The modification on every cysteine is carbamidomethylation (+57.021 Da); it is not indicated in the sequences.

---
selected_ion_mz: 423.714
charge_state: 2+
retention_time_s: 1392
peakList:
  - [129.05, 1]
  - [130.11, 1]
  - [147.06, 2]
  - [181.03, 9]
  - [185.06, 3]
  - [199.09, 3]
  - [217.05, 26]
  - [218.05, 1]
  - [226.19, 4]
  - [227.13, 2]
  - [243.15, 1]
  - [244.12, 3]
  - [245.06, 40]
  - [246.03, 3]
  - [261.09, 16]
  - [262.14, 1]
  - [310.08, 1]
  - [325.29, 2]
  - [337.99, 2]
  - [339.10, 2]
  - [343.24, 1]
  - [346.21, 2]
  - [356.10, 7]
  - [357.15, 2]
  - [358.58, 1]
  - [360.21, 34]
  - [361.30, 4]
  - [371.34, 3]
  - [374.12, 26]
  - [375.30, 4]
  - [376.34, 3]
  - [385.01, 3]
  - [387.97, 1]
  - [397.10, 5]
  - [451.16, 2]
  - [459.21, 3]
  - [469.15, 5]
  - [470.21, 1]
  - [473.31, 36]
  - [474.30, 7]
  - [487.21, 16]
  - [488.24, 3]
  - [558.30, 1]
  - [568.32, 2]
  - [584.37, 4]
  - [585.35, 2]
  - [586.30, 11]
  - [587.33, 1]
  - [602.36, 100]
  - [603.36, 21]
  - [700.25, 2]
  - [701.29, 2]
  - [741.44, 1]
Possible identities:
#1 DEEIVNK, 0.99
Bond coverage: 5 of 6; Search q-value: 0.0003; Species: Mesomycoplasma hyopneumoniae; Measured neutral mass: 845.413 Da
Assigned peaks: 147.06 y1, 217.05 a2, 244.12 y2-NH3, 245.06 b2, 261.09 y2, 356.10 b3-H2O, 357.15 b3-H2O isotope, 360.21 y3, 361.30 y3 isotope, 374.12 b3, 375.30 b3 isotope, 459.21 a4, 469.15 b4-H2O, 470.21 b4-H2O isotope, 473.31 y4, 474.30 y4 isotope, 487.21 b4, 488.24 b4 isotope, 568.32 b5-H2O, 584.37 y5-H2O, 586.30 b5, 587.33 b5 isotope, 602.36 y5, 603.36 y5 isotope, 700.25 b6

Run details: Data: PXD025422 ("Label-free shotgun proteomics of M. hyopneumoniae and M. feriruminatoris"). The study's record names Mesomycoplasma hyopneumoniae 232 and Mycoplasma feriruminatoris. Enzyme used for proteolysis: trypsin. Recorded with CID fragmentation (instrument: LTQ Orbitrap Velos). Expect fragment mass errors of up to 0.5 m/z.